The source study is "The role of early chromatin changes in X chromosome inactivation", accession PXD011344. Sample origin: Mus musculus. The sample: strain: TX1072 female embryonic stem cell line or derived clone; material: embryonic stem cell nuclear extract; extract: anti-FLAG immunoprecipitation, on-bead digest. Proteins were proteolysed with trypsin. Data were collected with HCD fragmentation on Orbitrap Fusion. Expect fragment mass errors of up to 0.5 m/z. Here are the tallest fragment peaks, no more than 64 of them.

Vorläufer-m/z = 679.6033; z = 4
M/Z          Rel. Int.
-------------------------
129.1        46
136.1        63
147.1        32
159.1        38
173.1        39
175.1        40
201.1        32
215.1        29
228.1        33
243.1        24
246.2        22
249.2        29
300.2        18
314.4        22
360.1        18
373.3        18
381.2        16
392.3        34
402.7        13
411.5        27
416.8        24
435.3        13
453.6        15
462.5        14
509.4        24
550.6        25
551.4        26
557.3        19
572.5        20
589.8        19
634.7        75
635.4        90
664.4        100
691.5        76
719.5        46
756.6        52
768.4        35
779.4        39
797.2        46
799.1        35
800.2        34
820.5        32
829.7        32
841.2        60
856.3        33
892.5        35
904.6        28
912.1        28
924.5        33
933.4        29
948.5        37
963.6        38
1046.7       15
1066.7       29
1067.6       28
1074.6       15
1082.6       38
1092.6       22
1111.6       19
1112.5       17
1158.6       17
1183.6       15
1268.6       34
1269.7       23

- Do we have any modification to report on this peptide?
  Modifications to report: none.

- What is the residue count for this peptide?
  It has 26 residues.

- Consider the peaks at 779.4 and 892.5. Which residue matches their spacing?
  Taking the difference yields 113.1, in agreement with leucine or isoleucine (L/I), residue mass 113.1.

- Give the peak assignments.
  - y1, 175.1
- y5, 664.4
- y6, 779.4
- y7, 892.5
- y8, 963.6
- y11, 1268.6
- y12^2+, 691.5
- y15^2+, 841.2
- y17^2+, 933.4
- y19^2+, 1046.7
- y23^3+, 829.7
- b2, 129.1
- b12, 1092.6
- Imm-Y, 136.1
- y11 isotope, 1269.7

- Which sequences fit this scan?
  AGTDAAHLLGQGIEIPAHALDPTYQR
How sure: 0.99
Competing matches: none close

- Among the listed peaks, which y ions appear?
  y1, y5, y6, y7, y8, y11, y12, y15, y17, y19 and y23.

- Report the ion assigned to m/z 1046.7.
  Identity of m/z 1046.7: y19^2+ - the last 19 residues (LLGQGIEIPAHALDPTYQR), charge 2+.

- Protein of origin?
  Dapper homolog 2 (Dact2, Q7TN08), residues 224 to 249.